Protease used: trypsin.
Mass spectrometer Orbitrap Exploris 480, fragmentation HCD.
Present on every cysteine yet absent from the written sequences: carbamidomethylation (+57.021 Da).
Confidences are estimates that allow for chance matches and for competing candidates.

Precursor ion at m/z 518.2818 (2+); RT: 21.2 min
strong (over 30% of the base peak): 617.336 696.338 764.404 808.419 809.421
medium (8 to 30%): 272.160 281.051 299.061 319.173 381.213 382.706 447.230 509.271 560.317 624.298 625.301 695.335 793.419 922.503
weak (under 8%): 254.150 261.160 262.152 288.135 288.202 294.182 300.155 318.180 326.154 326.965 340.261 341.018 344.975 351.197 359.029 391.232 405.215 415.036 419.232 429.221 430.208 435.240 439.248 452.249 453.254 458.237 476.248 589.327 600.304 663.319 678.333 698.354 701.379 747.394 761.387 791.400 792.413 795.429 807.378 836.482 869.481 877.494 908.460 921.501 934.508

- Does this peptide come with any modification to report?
  The answer is no.

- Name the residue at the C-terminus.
  Arginine (R).

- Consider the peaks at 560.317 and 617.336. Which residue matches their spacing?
  The gap comes to 57.019. The residue that fits is glycine (G), residue mass 57.021.

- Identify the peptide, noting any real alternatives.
  TGLFGIQGSR
Certainty: high
Not ruled out: nothing close

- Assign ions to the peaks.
    254.150 b3-H2O
  261.160 internal LF
  262.152 y2
  272.160 b3
  318.180 internal GLF
  319.173 y3
  382.706 y7 2+
  391.232 a4
  419.232 b4
  429.221 y4-H2O
  430.208 y4-NH3
  439.248 y8 2+
  447.230 y4
  458.237 b5-H2O
  476.248 b5
  509.271 precursor-H2O 2+
  560.317 y5
  589.327 b6
  600.304 y6-NH3
  617.336 y6
  764.404 y7
  877.494 y8
  934.508 y9
Further peaks fit a co-eluting peptide: ILIADGASFK (2+, m/z 517.80): y2 294.182, b3 340.261, y3 381.213, y4 452.249, y6 624.298, y7 695.335, y8 808.419, y9 921.501